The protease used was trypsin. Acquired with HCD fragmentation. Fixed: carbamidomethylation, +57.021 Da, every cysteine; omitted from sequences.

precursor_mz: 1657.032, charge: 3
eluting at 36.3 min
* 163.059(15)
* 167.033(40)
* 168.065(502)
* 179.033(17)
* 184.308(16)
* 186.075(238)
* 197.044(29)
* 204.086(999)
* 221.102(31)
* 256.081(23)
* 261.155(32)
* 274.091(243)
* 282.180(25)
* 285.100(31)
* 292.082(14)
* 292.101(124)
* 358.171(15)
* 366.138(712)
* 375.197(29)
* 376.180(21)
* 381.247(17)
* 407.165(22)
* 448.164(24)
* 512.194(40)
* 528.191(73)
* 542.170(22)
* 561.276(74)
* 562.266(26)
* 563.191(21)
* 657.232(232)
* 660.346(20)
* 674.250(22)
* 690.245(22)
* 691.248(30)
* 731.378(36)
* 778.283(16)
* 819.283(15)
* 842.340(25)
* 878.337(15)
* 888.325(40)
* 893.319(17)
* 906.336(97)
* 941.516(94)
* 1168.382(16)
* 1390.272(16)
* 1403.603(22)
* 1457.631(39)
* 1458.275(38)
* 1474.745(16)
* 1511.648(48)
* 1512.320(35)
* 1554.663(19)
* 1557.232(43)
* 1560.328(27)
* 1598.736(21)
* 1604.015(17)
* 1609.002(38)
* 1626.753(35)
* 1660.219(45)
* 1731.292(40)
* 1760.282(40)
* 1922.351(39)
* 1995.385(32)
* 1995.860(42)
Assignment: no peptide assigned
Observed mass: 4968.074 Da